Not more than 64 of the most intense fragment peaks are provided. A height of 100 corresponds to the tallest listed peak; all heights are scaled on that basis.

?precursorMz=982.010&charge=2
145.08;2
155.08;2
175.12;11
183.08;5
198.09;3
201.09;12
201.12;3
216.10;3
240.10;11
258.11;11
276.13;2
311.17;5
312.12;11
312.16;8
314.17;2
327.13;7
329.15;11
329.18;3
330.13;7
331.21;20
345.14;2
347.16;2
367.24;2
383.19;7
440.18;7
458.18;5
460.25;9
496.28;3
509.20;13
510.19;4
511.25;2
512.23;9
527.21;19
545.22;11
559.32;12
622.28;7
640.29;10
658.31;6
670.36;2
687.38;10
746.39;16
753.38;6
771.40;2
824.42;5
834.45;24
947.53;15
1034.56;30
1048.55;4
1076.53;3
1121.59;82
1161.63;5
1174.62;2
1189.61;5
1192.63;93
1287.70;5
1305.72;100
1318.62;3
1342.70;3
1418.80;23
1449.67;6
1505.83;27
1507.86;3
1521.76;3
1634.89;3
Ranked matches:
- EAEQSILASSLFQVEGVR, probability 99%
Mods: none | Elemental formula: C85H139N23O30 | Calculated monoisotopic mass: 1962.0058 Da | Matched intensity: 84% | Bond coverage: 15 of 17 | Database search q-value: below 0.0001 | Source protein: Scaffold protein Nfu/NifU N-terminal domain-containing protein (B9G79_17365, A0A1Z3NCK2) | Protein positions: 40-57 | Neutral mass: 1962.005 Da | Order taken from the database: E1-A2, G16-V17
Fragment ions: 175.12 -> y1, 183.08 -> b2-H2O, 198.09 -> internal QS-H2O, 201.09 -> b2, 201.12 -> internal SI, 216.10 -> internal QS, 240.10 -> internal EQ-H2O, 258.11 -> internal EQ, 276.13 -> internal FQ, 311.17 -> internal QSI-H2O, 312.12 -> b3-H2O, 327.13 -> internal EQS-H2O, 329.15 -> internal AEQ, 329.18 -> internal QSI, 330.13 -> b3, 331.21 -> y3, 345.14 -> internal EQS, 440.18 -> b4-H2O, 458.18 -> b4, 460.25 -> y4, 527.21 -> b5-H2O, 545.22 -> b5, 559.32 -> y5, 640.29 -> b6-H2O, 658.31 -> b6, 687.38 -> y6, 753.38 -> b7-H2O, 824.42 -> b8-H2O, 834.45 -> y7, 947.53 -> y8, 1034.56 -> y9, 1121.59 -> y10, 1174.62 -> y11-H2O, 1192.63 -> y11, 1287.70 -> y12-H2O, 1305.72 -> y12, 1418.80 -> y13, 1505.83 -> y14

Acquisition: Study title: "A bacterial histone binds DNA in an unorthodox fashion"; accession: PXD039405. Protease: trypsin. These are HCD spectra.